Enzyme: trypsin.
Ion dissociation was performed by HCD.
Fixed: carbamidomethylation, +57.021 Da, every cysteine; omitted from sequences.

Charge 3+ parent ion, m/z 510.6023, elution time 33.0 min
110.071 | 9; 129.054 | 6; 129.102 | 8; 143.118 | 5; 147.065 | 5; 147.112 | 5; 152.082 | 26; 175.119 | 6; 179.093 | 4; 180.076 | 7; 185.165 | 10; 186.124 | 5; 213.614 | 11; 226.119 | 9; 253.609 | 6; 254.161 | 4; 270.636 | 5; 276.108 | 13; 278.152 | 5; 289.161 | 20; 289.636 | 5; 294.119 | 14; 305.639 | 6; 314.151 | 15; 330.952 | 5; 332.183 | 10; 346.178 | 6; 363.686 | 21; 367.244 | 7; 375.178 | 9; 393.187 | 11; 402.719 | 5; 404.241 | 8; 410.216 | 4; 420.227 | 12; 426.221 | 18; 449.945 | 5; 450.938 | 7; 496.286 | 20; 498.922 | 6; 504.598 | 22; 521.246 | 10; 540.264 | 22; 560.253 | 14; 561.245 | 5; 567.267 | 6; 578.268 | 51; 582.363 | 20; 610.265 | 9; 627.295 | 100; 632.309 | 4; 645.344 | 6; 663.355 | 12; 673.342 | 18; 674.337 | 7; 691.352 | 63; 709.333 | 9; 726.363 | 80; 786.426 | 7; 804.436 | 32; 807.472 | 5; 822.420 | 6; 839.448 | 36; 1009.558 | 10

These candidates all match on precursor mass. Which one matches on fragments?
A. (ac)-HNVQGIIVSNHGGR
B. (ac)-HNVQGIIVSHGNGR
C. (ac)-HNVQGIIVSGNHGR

The answer is A.

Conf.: 0.99
Explained peaks: 110.07 is immonium H, 152.08 is a1, 175.12 is y1, 180.08 is b1, 213.61 is y4(2+), 270.64 is y5(2+), 276.11 is b2-H2O, 289.16 is y3, 289.64 is b5(2+), 294.12 is b2, 305.64 is y6-NH3(2+), 314.15 is y6(2+), 346.18 is b6(2+), 363.69 is y7(2+), 375.18 is b3-H2O, 393.19 is b3, 402.72 is b7(2+), 420.23 is y8(2+), 426.22 is y4, 504.60 is parent-H2O(3+), 521.25 is b4, 540.26 is y5, 560.25 is b5-H2O, 561.25 is b5-NH3, 578.27 is b5, 610.27 is y6-NH3, 627.30 is y6, 663.36 is a6, 673.34 is b6-H2O, 691.35 is b6, 709.33 is y7-NH3, 726.36 is y7, 786.43 is b7-H2O, 804.44 is b7, 822.42 is y8-NH3, 839.45 is y8, 1009.56 is y10